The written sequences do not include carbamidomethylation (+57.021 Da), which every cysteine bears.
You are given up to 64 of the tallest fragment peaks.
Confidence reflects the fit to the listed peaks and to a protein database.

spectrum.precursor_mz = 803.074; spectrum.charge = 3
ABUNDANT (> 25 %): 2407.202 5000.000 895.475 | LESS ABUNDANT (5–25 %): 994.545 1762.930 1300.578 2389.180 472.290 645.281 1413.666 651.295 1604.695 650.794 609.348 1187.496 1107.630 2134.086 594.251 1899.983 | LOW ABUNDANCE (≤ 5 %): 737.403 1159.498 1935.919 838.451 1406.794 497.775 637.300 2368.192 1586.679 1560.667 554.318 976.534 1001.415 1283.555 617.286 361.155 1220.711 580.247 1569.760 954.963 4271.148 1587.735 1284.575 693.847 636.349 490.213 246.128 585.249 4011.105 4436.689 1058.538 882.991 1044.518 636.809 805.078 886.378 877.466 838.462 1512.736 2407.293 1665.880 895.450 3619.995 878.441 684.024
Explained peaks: [(472.290, "y4+"), (609.348, "y5+ +H"), (737.403, "y6+ +Q"), (838.451, "y7+ +T"), (895.475, "y8+ +G"), (994.545, "y9+ +V"), (497.775, "y9++"), (1107.630, "y10+ +I"), (554.318, "y10++"), (1220.711, "y11+ +L"), (1406.794, "y12+ +W"), (1665.880, "y15+ +SGD"), (1762.930, "y16+ +P"), (1899.983, "y17+ +H"), (2134.086, "y19+ +SF"), (361.155, "b3+ +CLS"), (645.281, "b5+ +FH"), (1001.415, "b9+"), (1187.496, "b10+ +W"), (594.251, "b10++"), (1300.578, "b11+ +L"), (650.794, "b11++"), (1413.666, "b12+ +I"), (1512.736, "b13+ +V"), (1569.760, "b14+ +G"), (1935.919, "b17+ +TQH"), (877.466, "y8-H2O+"), (878.441, "y8-NH3+"), (976.534, "y9-H2O+"), (1058.538, "y19-H2O++"), (490.213, "b4-H2O+"), (585.249, "b10-H2O++"), (246.128, "a2+"), (617.286, "a5+"), (1159.498, "a10+"), (2407.202, "precursor+"), (651.295, "b11++ isotope")]
ID: CLSFHPSGDWLIVGTQHPVTR, very high
Modified residues: only the fixed ones
Calculated monoisotopic mass: 2406.1903 Da
Intensity explained: 77%
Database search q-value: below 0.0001
Source protein: Cleavage stimulation factor 50 kDa subunit (EDS130_LOCUS21954, A0A816EN62)
Residues whose order the peaks leave open: C1-L2, S7-D9, P18-R21

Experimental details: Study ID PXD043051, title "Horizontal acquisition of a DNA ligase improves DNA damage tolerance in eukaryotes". Organism: Adineta vaga. The digest was prepared with trypsin. The peptides were measured on timsTOF Pro.